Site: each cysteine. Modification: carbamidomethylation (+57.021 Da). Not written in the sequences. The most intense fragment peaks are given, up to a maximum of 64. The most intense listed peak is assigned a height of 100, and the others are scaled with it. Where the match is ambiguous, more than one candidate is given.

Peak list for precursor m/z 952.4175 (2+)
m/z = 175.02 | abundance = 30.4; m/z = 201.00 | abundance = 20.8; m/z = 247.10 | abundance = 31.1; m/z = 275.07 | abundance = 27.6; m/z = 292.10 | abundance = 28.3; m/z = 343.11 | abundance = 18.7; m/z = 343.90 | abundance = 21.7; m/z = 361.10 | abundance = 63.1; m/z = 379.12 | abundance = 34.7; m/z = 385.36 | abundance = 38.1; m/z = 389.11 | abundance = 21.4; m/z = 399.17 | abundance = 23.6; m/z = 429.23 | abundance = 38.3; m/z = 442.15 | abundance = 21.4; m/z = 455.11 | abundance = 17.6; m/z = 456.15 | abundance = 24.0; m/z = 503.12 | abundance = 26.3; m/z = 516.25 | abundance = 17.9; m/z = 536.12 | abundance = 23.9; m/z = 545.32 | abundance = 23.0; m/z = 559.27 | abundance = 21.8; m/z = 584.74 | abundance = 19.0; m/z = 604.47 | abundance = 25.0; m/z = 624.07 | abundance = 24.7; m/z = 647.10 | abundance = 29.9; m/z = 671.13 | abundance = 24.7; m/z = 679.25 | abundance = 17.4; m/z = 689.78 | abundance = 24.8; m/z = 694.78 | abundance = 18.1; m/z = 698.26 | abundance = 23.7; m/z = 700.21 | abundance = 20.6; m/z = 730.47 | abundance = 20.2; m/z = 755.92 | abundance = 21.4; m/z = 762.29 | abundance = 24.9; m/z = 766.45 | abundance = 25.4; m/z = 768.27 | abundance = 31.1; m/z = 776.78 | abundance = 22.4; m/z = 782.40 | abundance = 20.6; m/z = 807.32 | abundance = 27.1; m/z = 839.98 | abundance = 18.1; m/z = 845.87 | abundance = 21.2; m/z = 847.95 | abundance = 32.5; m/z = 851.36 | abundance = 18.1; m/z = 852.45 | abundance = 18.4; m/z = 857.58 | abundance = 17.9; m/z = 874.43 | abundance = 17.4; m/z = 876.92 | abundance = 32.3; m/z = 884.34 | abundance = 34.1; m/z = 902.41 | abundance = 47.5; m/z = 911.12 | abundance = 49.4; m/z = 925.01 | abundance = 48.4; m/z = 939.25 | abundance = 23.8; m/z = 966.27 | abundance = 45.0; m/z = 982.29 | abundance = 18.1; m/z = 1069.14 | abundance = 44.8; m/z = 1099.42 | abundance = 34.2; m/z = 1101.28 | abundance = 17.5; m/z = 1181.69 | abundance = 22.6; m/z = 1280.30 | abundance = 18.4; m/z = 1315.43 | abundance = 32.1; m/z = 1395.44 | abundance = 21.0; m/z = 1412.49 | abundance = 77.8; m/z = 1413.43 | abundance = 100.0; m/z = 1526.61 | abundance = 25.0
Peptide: QYSLPSESQWEYACR (prob. 99%)
Chemical formula: C83H118N22O28S
Monoisotopic mass: 1902.8207 Da
Precursor error: -0.1 ppm
Share of listed intensity explained: 25%
Bond coverage: 8 of 14
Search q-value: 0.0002
Peak assignments: 175.02 y1, 698.26 y5, 884.34 y6, 1099.42 y8, 1315.43 y10, 1412.49 y11, 807.32 y13²⁺, 292.10 b2, 379.12 b3, 389.11 y3-NH3, 275.07 b2-NH3, 361.10 b3-H2O, 874.43 b8-H2O

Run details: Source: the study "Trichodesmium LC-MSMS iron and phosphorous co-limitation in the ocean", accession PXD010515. Sample from Trichodesmium erythraeum IMS101. Sample details: strain: IMS101. The digestion used trypsin. The measurements were made on Orbitrap Fusion. Expect fragment mass errors of up to 0.5 m/z.